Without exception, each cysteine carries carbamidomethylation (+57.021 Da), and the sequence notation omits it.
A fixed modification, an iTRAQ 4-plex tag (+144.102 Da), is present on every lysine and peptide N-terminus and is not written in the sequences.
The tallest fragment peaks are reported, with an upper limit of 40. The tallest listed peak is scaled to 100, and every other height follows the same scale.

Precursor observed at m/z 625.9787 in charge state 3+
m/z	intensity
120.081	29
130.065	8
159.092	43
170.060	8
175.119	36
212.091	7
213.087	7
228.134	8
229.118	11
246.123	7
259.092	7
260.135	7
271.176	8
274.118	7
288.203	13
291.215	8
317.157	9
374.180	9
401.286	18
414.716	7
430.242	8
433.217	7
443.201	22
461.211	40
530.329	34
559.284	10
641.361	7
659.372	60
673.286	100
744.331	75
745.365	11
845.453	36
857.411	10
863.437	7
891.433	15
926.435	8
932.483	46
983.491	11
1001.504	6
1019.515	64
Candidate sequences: {"DNSPDALSSWEELLR": "99%"}
Modifications: only the fixed ones; Precursor mass error: +0.6 ppm; Bonds covered: 13 of 14; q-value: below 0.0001; Protein: Pre-B-cell leukemia transcription factor-interacting protein 1 (Pbxip1, Q3TVI8); Residues: 561-575; Taxon: Mus musculus; Neutral mass: 1874.914 Da
Marked peaks:
120.081	29	unassigned
130.065	8	unassigned
159.092	43	imm W
170.060	8	unassigned
175.119	36	y1
212.091	7	unassigned
213.087	7	int PD
228.134	8	unassigned
229.118	11	unassigned
246.123	7	int SW-CO
259.092	7	int EE
260.135	7	b1
271.176	8	y2-NH3
274.118	7	int SW
288.203	13	y2
291.215	8	unassigned
317.157	9	unassigned
374.180	9	b2
401.286	18	y3
414.716	7	y6-NH3++
430.242	8	unassigned
433.217	7	a3
443.201	22	b3-H2O
461.211	40	b3
530.329	34	y4
559.284	10	unassigned
641.361	7	y5-H2O
659.372	60	y5
673.286	100	b5
744.331	75	b6
745.365	11	unassigned
845.453	36	y6
857.411	10	b7
863.437	7	unassigned
891.433	15	unassigned
926.435	8	b8-H2O
932.483	46	y7
983.491	11	unassigned
1001.504	6	y8-H2O
1019.515	64	y8

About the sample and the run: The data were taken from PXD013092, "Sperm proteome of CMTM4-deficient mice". In terms of species, the sample is from Mus musculus. Experimental condition: material: sperm; itraq mix: Cmtm4 knockout and wild type. Digestion: trypsin. Instrument | Q Exactive.